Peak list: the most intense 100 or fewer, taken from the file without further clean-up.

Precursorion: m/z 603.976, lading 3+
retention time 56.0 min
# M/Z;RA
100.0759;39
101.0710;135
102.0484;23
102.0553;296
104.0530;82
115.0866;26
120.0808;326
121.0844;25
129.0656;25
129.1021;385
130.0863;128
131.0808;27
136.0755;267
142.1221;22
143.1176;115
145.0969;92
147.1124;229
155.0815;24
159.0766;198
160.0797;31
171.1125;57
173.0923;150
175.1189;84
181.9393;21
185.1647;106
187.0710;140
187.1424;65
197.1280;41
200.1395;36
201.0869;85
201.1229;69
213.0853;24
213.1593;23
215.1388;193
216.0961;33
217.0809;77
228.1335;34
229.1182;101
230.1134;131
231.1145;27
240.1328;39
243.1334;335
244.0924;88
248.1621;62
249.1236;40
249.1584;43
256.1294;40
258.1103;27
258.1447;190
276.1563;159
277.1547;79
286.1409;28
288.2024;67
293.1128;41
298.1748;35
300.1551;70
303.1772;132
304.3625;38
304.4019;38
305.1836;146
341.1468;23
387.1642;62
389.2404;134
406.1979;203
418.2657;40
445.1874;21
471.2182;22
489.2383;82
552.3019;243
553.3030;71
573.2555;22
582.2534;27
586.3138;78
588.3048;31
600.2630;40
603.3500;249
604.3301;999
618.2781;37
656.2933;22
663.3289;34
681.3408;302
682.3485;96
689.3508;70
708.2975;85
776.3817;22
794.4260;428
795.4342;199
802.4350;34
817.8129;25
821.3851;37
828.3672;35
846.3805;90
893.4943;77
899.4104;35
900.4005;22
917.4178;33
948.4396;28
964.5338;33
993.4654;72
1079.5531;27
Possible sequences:
#1 ATTQSELDAVLEYLEK, probability 99%
PTMs: none; Formula: C79H128N18O30; Backbone bonds with an ion: 12 of 15; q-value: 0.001; Order taken from the database: A1-T2, T3-S5
What each peak is: {"147.11": "y1", "276.16": "y2", "389.24": "y3", "552.30": "y4", "681.34": "y5", "794.43": "y6", "893.49": "y7", "964.53": "y8", "1079.55": "y9", "173.09": "b2", "489.24": "b5", "618.28": "b6", "846.38": "b8", "917.42": "b9", "129.10": "y1-H2O", "130.09": "y1-NH3", "258.14": "y2-H2O", "663.33": "y5-H2O", "588.30": "y10-NH3++", "155.08": "b2-H2O", "256.13": "b3-H2O", "471.22": "b5-H2O", "600.26": "b6-H2O", "828.37": "b8-H2O", "899.41": "b9-H2O", "900.40": "b9-NH3", "145.10": "a2", "286.14": "internal DAV", "300.16": "internal LDA", "406.20": "internal LEY", "101.07": "Q immonium", "102.06": "E immonium", "136.08": "Y immonium", "553.30": "y4 isotope", "682.35": "y5 isotope", "795.43": "y6 isotope"}

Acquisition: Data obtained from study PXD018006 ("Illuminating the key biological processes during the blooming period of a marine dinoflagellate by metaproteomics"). The specimen is from Prorocentrum donghaiense. Conditions of this sample: material: cells (field phytoplankton); setting: coastal sea, dinoflagellate bloom area; extract: tryptic peptides, high-pH reversed-phase fraction. Protease: trypsin. MS2 spectra: HCD, acquired on Q Exactive HF.